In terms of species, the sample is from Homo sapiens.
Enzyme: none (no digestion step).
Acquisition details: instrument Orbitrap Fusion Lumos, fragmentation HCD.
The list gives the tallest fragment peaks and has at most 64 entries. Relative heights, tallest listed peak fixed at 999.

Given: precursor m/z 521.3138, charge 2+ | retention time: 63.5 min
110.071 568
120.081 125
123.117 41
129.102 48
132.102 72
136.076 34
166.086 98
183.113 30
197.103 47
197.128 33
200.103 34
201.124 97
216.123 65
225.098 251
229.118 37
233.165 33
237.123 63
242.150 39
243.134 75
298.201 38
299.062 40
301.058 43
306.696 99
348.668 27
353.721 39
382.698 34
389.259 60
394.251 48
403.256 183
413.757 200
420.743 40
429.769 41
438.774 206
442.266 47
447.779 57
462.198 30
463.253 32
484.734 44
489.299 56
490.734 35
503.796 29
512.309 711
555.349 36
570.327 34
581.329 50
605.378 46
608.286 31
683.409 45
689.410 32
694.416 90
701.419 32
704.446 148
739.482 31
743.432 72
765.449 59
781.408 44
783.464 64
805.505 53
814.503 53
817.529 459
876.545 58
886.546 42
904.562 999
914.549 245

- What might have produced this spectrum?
  HSIVRLVAF
Conf.: firm, 99%

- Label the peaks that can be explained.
  - y1+, 166.086
- y2+, 237.123
- y5+, 605.378
- y6+, 704.446
- y7+, 817.529
- y8+, 904.562
- b2+, 225.098
- b6++, 353.721
- b7+, 805.505
- b7++, 403.256
- b8+, 876.545
- b8++, 438.774
- y8-H2O+, 886.546
- b6-NH3+, 689.410
- b7-H2O++, 394.251
- b8-H2O++, 429.769
- a2+, 197.103
- prec-H2O++, 512.309
- int. SI-H2O, 183.113
- int. SI, 201.124
- imm H, 110.071
- imm F, 120.081

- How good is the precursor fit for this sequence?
  Since the calculated m/z is 521.3138, the error works out to -0.1 ppm.

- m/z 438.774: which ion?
  The identity of the m/z 438.774 peak is b8++: the first 8 residues (HSIVRLVA), charge 2+.

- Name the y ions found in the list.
  y1, y2, y5, y6, y7 and y8.

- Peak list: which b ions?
  b2, b6, b7 and b8.